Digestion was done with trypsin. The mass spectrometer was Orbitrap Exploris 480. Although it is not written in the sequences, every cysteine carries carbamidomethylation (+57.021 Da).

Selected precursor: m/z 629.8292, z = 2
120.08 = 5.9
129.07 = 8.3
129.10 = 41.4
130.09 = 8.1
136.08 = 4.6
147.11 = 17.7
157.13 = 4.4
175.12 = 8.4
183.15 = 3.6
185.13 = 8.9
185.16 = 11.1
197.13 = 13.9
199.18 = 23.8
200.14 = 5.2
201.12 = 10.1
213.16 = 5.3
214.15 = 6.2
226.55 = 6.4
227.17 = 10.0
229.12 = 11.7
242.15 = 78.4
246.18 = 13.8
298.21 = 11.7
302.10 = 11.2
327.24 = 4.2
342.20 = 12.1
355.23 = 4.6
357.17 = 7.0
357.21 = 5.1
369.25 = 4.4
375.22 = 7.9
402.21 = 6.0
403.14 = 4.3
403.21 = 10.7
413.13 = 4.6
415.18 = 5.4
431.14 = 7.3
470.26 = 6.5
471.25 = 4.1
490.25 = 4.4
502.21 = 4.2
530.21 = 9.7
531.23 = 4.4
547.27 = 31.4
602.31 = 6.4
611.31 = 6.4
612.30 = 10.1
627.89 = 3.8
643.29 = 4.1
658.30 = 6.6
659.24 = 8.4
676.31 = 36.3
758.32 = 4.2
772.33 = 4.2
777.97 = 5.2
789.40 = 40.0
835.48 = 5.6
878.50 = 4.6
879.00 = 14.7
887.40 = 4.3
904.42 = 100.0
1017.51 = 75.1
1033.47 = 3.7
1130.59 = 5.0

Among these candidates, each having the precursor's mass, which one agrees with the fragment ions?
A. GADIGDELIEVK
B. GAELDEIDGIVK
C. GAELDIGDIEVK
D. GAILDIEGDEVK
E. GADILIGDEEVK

Answer: D

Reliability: very strong, 99%
Ion assignments: b2+ (129.07); y1-H2O+ (129.10); y1-NH3+ (130.09); y1+ (147.11); internal AI-CO (157.13); internal AI (185.13); internal IL-CO (199.18); internal LD-CO (201.12); a3+ (214.15); internal IL (227.17); internal LD (229.12); b3+ (242.15); y2+ (246.18); internal AIL (298.21); internal EGD (302.10); a4+ (327.24); internal ILD (342.20); b4+ (355.23); y3-H2O+ (357.21); y3+ (375.22); internal DIEG (415.18); internal EGDE (431.14); b5+ (470.26); y4+ (490.25); y5+ (547.27); y6-H2O+ (658.30); y6+ (676.31); y7+ (789.40); y8-NH3+ (887.40); y8+ (904.42); y9+ (1017.51); y10+ (1130.59)